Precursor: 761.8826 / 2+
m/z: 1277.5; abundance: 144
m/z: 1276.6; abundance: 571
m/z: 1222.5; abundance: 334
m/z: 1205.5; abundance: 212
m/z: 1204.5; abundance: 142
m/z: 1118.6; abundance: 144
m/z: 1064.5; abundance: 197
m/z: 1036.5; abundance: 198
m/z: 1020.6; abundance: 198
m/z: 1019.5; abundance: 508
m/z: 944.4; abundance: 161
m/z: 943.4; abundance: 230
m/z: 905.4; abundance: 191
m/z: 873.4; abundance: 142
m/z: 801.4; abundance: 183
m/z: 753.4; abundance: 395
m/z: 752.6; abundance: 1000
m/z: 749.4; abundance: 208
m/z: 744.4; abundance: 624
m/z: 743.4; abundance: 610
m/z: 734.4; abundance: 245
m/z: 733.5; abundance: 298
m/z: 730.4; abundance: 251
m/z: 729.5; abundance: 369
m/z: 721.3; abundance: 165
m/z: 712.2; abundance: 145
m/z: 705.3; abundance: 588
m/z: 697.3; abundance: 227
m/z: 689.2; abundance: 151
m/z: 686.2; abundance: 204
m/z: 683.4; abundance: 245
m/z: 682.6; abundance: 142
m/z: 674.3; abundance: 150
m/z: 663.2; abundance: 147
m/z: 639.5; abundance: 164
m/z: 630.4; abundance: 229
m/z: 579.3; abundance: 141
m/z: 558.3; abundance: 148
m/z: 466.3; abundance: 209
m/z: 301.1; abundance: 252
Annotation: prec-H2O^2+ 752.6, y6 705.3, y12 1276.6, y9 1019.5, b11 1222.5, y3 301.1, y11 1205.5, y9 isotope 1020.6, y8 905.4, y5 558.3, y13^2+ 712.2, y10 1118.6, y12 isotope 1277.5, b11-H2O 1204.5
Matches: {"VM[+15.9949]ASVNTVFEQPGK": "99%"}
Formula: C66H107N17O22S | Calculated monoisotopic mass: 1521.7497 Da | Explained intensity: 42% | Bond coverage: 9 of 13 | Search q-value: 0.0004

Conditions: Experimental condition: run type: standard; material: synthetic tryptic peptide pool. Spectra were recorded on Orbitrap Fusion ETD using CID fragmentation. The fragment scans are low resolution (about ±0.5 m/z). The peptides are synthetic standards.